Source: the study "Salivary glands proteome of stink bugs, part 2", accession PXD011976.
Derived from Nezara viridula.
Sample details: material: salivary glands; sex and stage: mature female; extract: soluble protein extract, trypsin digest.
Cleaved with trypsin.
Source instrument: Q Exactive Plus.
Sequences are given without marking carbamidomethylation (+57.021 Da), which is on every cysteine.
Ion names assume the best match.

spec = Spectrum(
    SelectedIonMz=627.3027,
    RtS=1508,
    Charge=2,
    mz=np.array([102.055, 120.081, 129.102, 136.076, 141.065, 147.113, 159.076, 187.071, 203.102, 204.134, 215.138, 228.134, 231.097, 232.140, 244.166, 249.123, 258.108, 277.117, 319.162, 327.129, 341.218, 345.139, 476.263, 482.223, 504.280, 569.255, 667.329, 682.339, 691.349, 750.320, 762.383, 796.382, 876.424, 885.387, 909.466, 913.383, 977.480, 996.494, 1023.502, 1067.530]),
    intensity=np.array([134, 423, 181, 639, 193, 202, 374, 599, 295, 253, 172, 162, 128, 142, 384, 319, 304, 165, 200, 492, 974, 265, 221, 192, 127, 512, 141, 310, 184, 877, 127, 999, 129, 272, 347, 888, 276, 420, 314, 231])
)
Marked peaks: y1-H2O+ 129.10; imm(Y) 136.08; y1+ 147.11; a2+ 159.08; b2+ 187.07; y2+ 204.13; internal IN 228.13; b3+ 258.11; y3+ 319.16; b4-H2O+ 327.13; b4+ 345.14; y4+ 482.22; y5+ 569.26; y6+ 682.34; y7+ 796.38; y8+ 909.47; y9+ 996.49; y10+ 1067.53
Match: ADASINLSYDGK, 99%
PTMs: none
Elemental formula: C53H84N14O21
Theoretical neutral mass: 1252.5935 Da
Explained intensity: 49%
Backbone bonds with an ion: 10 of 11
Protein's organism: Nezara viridula
Measured neutral mass: 1252.591 Da
Likely also present: RDWYEYPPK, 2+, precursor 627.30. Ions: y2+ 244.17; y3+ 341.22; y4+ 504.28; b5+ 750.32; b6+ 913.38